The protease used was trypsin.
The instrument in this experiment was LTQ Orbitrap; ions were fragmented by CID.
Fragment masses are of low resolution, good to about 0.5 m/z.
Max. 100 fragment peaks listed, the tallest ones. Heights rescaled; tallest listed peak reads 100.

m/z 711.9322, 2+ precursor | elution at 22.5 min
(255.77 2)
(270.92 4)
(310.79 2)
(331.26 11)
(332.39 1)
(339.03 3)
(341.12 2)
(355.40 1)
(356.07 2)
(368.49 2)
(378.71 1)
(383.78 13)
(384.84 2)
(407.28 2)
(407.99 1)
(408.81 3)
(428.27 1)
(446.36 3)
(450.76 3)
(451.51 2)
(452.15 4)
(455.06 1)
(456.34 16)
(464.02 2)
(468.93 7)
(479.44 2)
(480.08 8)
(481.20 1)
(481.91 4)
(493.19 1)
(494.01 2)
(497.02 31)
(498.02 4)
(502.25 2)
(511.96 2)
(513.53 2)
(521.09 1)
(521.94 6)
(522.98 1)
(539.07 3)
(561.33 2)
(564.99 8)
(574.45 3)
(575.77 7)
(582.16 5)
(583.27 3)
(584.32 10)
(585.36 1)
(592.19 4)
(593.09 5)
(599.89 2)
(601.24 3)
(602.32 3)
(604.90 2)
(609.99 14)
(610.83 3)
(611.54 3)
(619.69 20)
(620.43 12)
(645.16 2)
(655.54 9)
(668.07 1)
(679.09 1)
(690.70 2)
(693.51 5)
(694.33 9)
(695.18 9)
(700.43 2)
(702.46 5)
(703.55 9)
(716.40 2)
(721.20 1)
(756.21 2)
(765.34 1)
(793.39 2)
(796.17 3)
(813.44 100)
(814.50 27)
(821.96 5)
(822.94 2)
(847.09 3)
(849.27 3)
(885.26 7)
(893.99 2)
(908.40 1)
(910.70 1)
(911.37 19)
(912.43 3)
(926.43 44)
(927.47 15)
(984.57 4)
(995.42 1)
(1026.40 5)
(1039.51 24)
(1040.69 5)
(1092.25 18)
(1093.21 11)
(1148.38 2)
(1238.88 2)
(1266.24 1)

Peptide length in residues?
It contains 14 residues.

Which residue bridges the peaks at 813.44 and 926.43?
gap=112.99; residue=leucine or isoleucine (L/I); residue mass=113.08

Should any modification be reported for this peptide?
No modification to report.

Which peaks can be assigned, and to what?
331.26 -> y3 +GVR | 645.16 -> y6 +AKD | 813.44 -> y8 +PA | 926.43 -> y9 +L | 1039.51 -> y10 +I | 584.32 -> y11(2+) +Q | 619.69 -> y12(2+) +A | 655.54 -> y13(2+) +A | 383.78 -> b4 | 497.02 -> b5 +I | 609.99 -> b6 +L | 849.27 -> b9 +PAA | 1092.25 -> b11 +KD | 796.17 -> y8-NH3 | 480.08 -> b5-NH3 | 592.19 -> b6-H2O | 593.09 -> b6-NH3 | 582.16 -> a6 | 703.55 -> prec-NH3(2+) | 384.84 -> b4 13C | 481.20 -> b5-NH3 13C | 498.02 -> b5 13C | 610.83 -> b6 13C | 814.50 -> y8 13C | 927.47 -> y9 13C | 1040.69 -> y10 13C | 1093.21 -> b11 13C

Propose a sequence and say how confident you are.
IAAQILPAAKDGVR
Est. probability: 0.99

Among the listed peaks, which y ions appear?
y3, y6, y8, y9, y10, y11, y12 and y13.